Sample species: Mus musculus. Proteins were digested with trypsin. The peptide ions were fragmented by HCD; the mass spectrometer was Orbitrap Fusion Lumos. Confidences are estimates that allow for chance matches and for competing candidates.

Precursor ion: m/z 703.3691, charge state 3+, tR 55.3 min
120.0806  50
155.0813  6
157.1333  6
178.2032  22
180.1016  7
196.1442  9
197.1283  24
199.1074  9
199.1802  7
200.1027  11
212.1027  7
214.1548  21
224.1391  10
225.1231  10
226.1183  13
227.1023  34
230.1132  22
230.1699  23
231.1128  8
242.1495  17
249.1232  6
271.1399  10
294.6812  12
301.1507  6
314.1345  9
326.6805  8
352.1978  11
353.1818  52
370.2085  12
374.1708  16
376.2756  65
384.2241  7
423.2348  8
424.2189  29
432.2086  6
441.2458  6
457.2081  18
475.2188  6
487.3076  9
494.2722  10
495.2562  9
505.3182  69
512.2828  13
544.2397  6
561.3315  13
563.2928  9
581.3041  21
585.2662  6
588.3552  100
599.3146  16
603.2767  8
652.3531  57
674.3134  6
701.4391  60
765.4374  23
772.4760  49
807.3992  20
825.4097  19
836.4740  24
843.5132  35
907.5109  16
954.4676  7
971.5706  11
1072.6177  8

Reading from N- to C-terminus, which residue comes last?
The residue is lysine (K).

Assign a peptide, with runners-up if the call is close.
QLQAASPEFTQAAIM[Oxidation]EK[TMT6plex], 99%

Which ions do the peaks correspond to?
ion	m/z
imm. F	120.08
internal-PE-CO	199.11
internal-QA	200.10
internal-TQ-H2O	212.10
a2	214.15
b2-H2O	224.14
b2-NH3	225.12
internal-PE	227.10
internal-TQ	230.11
whole tag	230.17
internal-FT-H2O	231.11
b2	242.15
internal-FT	249.12
internal-QAA	271.14
y3-CH4SO²⁺	294.68
internal-TQA	301.15
internal-SPE	314.13
y3²⁺	326.68
b3-H2O	352.20
b3-NH3	353.18
b3	370.21
internal-PEF	374.17
y1	376.28
internal-LQAA	384.22
b4-H2O	423.23
b4-NH3	424.22
b4	441.25
internal-PEFT	475.22
y2-H2O	487.31
b5-H2O	494.27
b5-NH3	495.26
y2	505.32
b5	512.28
b6-H2O	581.30
y3-CH4SO	588.36
b6	599.31
internal-PEFTQ	603.28
y3	652.35
internal-PEFTQA	674.31
y4-CH4SO	701.44
y4	765.44
y5-CH4SO	772.48
b8-H2O	807.40
b8	825.41
y5	836.47
y6-CH4SO	843.51
y6	907.51
b9-H2O	954.47
y7-CH4SO	971.57
y8-CH4SO	1072.62